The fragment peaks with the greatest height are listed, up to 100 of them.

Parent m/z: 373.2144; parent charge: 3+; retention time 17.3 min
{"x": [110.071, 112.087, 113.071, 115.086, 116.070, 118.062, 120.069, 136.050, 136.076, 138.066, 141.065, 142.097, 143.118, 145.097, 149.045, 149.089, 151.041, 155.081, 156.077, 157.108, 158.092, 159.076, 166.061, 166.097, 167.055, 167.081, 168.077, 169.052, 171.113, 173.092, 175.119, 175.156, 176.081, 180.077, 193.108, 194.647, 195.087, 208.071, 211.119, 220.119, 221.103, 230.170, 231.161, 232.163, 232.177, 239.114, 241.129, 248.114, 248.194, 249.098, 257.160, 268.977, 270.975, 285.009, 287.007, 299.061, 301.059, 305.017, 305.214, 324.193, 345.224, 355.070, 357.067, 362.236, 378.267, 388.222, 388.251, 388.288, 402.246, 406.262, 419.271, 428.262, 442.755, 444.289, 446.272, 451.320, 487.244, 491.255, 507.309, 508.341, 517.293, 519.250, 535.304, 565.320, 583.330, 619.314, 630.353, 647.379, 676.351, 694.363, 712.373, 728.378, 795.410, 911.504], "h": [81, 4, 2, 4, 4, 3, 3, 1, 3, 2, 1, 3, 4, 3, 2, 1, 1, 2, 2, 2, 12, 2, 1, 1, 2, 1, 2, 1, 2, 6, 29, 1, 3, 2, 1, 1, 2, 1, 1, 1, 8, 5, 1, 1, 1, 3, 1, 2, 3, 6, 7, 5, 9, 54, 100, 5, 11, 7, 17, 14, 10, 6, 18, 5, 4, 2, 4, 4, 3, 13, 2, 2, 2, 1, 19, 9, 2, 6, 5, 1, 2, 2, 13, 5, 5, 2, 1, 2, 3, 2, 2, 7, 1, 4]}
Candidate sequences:
1. (tmtpro)-TEHTAVR [95%]
PTMs: a TMTpro tag on the N-terminus; Molecular formula: C41[13C]7H81N13[15N]2O15; Calculated mass: 1116.6212 Da; Intensity explained: 37%; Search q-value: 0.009; Protein: Host cell factor 2 (Hcfc2, Q9D968)
Assignments: 110.071 [Imm-H]; 112.087 [Imm-R-NH3]; 157.108 [y1-H2O]; 158.092 [y1-NH3]; 175.119 [y1]; 257.160 [y2-NH3]; 305.214 [whole tag]; 345.224 [y3]; 378.267 [a1]; 406.262 [b1]; 428.262 [y4-H2O]; 446.272 [y4]; 507.309 [a2]; 517.293 [b2-H2O]; 535.304 [b2]; 565.320 [y5-H2O]; 583.330 [y5]; 694.363 [y6-H2O]; 712.373 [y6]

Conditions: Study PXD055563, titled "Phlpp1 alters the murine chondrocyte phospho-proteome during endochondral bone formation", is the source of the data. Species of origin: Mus musculus. Conditions of this sample: material: chondrocytes; extract: total protein (unenriched); fraction: 04. The proteins were cleaved with trypsin. The peptides were measured on Orbitrap Fusion Lumos.